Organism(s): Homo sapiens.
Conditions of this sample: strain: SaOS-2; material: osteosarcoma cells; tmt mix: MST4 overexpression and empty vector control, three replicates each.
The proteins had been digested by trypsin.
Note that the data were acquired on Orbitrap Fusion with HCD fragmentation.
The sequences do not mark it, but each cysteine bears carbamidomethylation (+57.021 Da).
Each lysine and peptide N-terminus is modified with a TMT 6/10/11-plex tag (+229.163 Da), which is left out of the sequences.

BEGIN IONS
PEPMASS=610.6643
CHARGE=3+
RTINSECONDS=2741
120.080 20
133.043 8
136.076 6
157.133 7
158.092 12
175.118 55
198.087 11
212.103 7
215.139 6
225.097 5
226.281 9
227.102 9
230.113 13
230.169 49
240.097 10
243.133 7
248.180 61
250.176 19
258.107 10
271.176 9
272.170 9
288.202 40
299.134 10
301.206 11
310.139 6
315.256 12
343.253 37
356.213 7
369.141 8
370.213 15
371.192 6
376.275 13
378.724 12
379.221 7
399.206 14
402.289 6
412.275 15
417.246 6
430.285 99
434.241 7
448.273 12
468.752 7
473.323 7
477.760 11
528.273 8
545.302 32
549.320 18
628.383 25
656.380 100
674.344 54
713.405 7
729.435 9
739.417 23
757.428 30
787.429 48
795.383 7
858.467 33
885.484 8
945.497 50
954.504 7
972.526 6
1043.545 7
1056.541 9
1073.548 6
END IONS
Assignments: y1 at 175.12, y2 at 288.20, y3 at 417.25, y4 at 545.30, y5 at 674.34, y6 at 787.43, y7 at 858.47, y8 at 945.50, y9 at 1073.55, b1 at 343.25, b2 at 430.29, b4 at 656.38, b5 at 757.43, b6 at 885.48, b7 at 972.53, b8 at 1043.55, y1-NH3 at 158.09, y2-NH3 at 271.18, y4-NH3 at 528.27, b2-H2O at 412.28, b5-H2O at 739.42, b7-H2O at 954.50, a1 at 315.26, a2 at 402.29, a4 at 628.38, a5 at 729.44, internal TQ-H2O at 212.10, internal IE-CO at 215.14, internal PE at 227.10, internal TQ at 230.11, internal EQ-H2O at 240.10, internal IE at 243.13, internal EQ at 258.11, internal IEQ at 371.19, cleaved tag at 230.17
Likeliest peptide: LSPETQSAIEQEIR
How sure: near certain
Formula: C75[13C]4H133N20[15N]O28 | Calculated monoisotopic mass: 1828.9733 Da | Precursor mass error: -1.2 ppm | Share of listed intensity explained: 71% | Cleavages seen: 12 of 13 | Protein match: ATP-dependent zinc metalloprotease YME1L1 (YME1L1, Q96TA2) | Residues the ladder does not order: P3-E4